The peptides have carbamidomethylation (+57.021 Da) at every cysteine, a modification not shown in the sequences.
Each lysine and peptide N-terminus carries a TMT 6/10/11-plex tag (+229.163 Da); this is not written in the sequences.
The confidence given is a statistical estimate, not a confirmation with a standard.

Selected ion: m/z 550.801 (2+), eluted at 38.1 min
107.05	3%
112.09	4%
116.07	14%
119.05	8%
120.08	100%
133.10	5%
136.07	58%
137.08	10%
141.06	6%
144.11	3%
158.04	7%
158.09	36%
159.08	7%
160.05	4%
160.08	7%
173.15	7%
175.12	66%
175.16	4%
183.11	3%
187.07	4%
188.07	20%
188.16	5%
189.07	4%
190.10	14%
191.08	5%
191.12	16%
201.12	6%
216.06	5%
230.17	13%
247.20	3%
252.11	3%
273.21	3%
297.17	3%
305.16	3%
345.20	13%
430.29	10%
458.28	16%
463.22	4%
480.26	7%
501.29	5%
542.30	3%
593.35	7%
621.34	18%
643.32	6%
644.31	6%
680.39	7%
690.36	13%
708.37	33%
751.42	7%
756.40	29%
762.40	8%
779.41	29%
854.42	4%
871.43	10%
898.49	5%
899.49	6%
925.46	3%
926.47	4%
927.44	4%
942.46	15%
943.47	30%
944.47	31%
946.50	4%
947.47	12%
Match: DLYSAFR [very likely, 95%]
Molecular formula: C48[13C]4H78N11[15N]O14 | Calculated monoisotopic mass: 1099.5865 Da | Explained intensity: 63% | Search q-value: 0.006 | Neutral mass: 1099.587 Da | Order not fixed by the main ion series: none
Fragment ions: Imm-R-NH3 at 112.09, Imm-F at 120.08, Imm-Y at 136.07, Imm-Y isotope at 137.08, int(SA-H2O) at 141.06, y1-NH3 at 158.09, int(SA) at 159.08, y1 at 175.12, cleaved tag at 230.17, y2-NH3 at 305.16, b1 at 345.20, a2 at 430.29, b2 at 458.28, y4-NH3 at 463.22, y4 at 480.26, precursor-NH3++ at 542.30, a3 at 593.35, b3 at 621.34, y5 at 643.32, b4-H2O at 690.36, b4 at 708.37, a5 at 751.42, y6 at 756.40, b5 at 779.41, a6 at 898.49, a6 isotope at 899.49, b6 at 926.47

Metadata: Conditions of this sample: organism: Haematococcus pluvialis; material: extracellular vesicles from culture medium; treatment: high light (350 µmol/m2/s) and sodium acetate (45 mM) stress; extract: exosome protein extraction kit, tryptic peptides; method: TMT labelling, HPLC fractionation, LC-MS/MS. Peptides were produced with trypsin as the protease.